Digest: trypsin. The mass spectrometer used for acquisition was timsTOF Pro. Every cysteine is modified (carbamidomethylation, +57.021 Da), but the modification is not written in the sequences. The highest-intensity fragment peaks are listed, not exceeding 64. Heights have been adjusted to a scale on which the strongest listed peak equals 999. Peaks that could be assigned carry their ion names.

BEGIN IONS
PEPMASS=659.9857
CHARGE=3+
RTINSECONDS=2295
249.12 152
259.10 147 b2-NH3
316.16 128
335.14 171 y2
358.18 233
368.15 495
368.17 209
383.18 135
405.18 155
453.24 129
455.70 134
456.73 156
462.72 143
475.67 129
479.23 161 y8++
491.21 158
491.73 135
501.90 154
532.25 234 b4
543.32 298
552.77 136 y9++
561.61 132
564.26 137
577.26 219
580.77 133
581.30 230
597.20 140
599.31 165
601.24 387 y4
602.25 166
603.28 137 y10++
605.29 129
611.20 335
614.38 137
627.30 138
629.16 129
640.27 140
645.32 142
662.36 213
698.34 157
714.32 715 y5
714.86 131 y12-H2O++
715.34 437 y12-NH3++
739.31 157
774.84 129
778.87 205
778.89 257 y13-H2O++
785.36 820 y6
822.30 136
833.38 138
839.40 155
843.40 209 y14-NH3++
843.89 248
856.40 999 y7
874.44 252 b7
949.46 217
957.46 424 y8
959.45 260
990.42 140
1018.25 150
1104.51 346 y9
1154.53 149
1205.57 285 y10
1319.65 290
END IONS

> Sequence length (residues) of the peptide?
16 residues long.

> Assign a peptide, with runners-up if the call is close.
FQQQQLTFTAALEHCR 0.99

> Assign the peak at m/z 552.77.
You are looking at y9++ at m/z 552.77, which corresponds to the last 9 residues (FTAALEHCR), charge 2+.

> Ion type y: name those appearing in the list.
y2, y4, y5, y6, y7, y8, y9 and y10.